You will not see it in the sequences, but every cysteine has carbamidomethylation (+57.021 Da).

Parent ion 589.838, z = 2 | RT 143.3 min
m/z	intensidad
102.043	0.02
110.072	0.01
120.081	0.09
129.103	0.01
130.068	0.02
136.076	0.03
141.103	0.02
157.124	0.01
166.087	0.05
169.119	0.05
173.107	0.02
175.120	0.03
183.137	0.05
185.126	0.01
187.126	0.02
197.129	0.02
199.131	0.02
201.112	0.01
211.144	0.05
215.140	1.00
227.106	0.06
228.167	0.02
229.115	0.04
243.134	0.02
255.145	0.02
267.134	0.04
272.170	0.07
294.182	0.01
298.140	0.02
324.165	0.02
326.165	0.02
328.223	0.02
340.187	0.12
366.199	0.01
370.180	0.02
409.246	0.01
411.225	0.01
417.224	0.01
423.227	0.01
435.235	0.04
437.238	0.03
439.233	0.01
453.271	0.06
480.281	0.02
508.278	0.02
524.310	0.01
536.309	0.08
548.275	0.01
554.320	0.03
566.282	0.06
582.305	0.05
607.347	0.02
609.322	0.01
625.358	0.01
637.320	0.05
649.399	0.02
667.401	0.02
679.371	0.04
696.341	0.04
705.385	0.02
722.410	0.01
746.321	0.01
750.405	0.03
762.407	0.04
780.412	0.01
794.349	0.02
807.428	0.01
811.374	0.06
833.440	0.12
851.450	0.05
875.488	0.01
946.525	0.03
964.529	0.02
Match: APEPLELTLPV
How sure: 99%
Chemical formula: C55H91N11O17; Intensity explained: 59%; Protein: BPI fold-containing family B member 2 (BPIFB2, Q8N4F0); Protein's organism: Homo sapiens; Neutral mass: 1177.661 Da; Specificity: one end was not made by the enzyme
Annotated peaks:
ion	m/z
a2	141.10
y2-H2O	197.13
internal PL	211.14
y2	215.14
internal LE	243.13
b3	298.14
y3	328.22
internal EPL	340.19
internal PEPL	437.24
internal PLEL	453.27
a5	480.28
b5	508.28
internal PLELT	554.32
internal PEPLE	566.28
a6	609.32
b6	637.32
internal PLELTL	667.40
internal PEPLEL	679.37
a7	722.41
b7	750.41
b8-H2O	833.44
b8	851.45
b9-H2O	946.53
b9	964.53

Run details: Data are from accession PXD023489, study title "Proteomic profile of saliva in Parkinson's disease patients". The origin of the sample is Homo sapiens. Sample details: material: saliva. The digest was prepared with trypsin. Instrument of acquisition: Q Exactive.